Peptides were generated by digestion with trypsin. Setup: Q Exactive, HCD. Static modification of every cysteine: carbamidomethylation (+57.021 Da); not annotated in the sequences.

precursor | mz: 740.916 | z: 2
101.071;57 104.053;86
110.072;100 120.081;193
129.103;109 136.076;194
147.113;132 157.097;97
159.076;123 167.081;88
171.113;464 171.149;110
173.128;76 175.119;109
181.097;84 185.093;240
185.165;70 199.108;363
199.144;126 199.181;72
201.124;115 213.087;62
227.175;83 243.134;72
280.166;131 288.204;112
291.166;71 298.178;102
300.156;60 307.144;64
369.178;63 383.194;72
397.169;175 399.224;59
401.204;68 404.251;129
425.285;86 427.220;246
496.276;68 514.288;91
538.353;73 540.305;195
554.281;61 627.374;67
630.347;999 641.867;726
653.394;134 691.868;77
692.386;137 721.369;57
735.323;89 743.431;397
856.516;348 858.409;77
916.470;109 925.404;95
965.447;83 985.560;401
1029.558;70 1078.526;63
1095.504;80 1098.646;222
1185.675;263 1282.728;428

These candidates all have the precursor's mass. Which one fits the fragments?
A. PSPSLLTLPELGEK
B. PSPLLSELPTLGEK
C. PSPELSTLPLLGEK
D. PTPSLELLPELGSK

PTPSLELLPELGSK, candidate D. Ion matches (b and y): 4 for A, 3 for B, 3 for C and 15 for D.

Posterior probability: 99%
Interpreted peaks: y_1 147.113, y_3 291.166, y_4 404.251, y_6 630.347, y_7 743.431, y_8 856.516, y_9 985.560, y_10 1098.646, y_11 1185.675, y_12 1282.728, y_12^2 641.867, y_13^2 692.386, b_2 199.108, b_4 383.194, b_5 496.276, y_1-H2O 129.103, b_2-H2O 181.097, a_2 171.113, int. PS-CO 157.097, int. PS-H2O 167.081, int. SL-CO 173.128, int. PS 185.093, int. LL-CO 199.181, int. SL 201.124, int. LL 227.175, int. LE 243.134, int. PSL-H2O 280.166, int. PSL 298.178, int. ELG 300.156, int. TPSL 399.224, int. PSLE 427.220, int. PSLEL 540.305